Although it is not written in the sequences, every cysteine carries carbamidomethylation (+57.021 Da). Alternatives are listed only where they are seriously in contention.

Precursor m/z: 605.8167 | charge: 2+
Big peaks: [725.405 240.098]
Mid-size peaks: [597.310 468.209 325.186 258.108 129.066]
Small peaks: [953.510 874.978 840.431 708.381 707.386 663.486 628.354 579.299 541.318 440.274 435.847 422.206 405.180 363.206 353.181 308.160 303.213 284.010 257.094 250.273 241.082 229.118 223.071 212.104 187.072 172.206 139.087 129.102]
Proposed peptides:
1. EQIDPSTHRK, fairly confident, 90%
Chemical formula: C50H83N17O18 | Monoisotopic mass: 1209.6102 Da | Cleavages seen: 7 of 9 | From protein: Protein canopy homolog 2 (CNPY2, Q9Y2B0) | Protein positions: 94-103 | Measured neutral mass: 1209.619 Da
Annotation:
ion	m/z
y1-18	129.102
internal-ID	229.118
b2-18	240.098
b2-17	241.082
b2	258.108
y2	303.213
b3-18	353.181
y6^2+	363.206
y3	440.274
b4-18	468.209
y4	541.318
internal-PSTHR	579.299
y5	628.354
y6-18	707.386
y6-17	708.381
y6	725.405
y7	840.431
y8	953.510

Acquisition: The sample comes from Homo sapiens. The experiment used HCD for fragmentation.